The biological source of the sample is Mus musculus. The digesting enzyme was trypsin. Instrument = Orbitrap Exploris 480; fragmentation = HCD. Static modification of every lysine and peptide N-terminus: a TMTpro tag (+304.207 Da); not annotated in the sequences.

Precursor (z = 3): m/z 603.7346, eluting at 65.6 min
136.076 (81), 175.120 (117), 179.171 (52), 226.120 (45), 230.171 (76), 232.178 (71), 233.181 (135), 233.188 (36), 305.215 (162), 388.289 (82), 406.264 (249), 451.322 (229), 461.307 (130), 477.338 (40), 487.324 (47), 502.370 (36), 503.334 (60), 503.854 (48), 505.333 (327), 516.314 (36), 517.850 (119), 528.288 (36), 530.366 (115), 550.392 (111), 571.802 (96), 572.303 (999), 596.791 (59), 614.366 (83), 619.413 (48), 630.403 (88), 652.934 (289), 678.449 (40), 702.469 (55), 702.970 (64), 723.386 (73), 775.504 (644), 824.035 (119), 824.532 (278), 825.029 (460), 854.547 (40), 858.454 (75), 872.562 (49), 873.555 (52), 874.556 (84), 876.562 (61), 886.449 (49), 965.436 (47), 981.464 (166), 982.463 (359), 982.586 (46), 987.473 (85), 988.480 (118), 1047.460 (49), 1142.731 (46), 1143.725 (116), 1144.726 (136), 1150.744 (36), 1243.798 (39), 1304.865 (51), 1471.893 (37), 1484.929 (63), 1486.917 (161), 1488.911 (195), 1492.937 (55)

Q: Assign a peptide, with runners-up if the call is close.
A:
1) TVPKPQVK (confident)

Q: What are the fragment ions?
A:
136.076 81 ?
175.120 117 ?
179.171 52 ?
226.120 45 ?
230.171 76 ?
232.178 71 ?
233.181 135 ?
233.188 36 ?
305.215 162 whole tag
388.289 82 ?
406.264 249 b1
451.322 229 y1
461.307 130 ?
477.338 40 a2
487.324 47 b2-H2O
502.370 36 ?
503.334 60 ?
503.854 48 ?
505.333 327 b2
516.314 36 ?
517.850 119 b4++
528.288 36 ?
530.366 115 ?
550.392 111 y2
571.802 96 ?
572.303 999 ?
596.791 59 ?
614.366 83 ?
619.413 48 ?
630.403 88 b6++
652.934 289 y6++
678.449 40 y3
702.469 55 y7++
702.970 64 y7++ M+1
723.386 73 ?
775.504 644 y4
824.035 119 ?
824.532 278 ?
825.029 460 ?
854.547 40 int(PKPQV)
858.454 75 ?
872.562 49 ?
873.555 52 ?
874.556 84 ?
876.562 61 ?
886.449 49 ?
965.436 47 ?
981.464 166 ?
982.463 359 ?
982.586 46 ?
987.473 85 ?
988.480 118 ?
1047.460 49 ?
1142.731 46 ?
1143.725 116 ?
1144.726 136 ?
1150.744 36 ?
1243.798 39 ?
1304.865 51 y6
1471.893 37 ?
1484.929 63 ?
1486.917 161 ?
1488.911 195 ?
1492.937 55 ?

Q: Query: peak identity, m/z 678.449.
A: The m/z 678.449 peak is y3, meaning the last 3 residues (QVK), charge 1+.

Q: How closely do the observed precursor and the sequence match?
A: Calculation gives m/z 603.7308, hence an error of +6.3 ppm.

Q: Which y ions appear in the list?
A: y1, y2, y3, y4, y6 and y7.

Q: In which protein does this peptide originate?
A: Chromodomain-helicase-DNA-binding protein 2 (Chd2, E9PZM4), residues 185 to 192.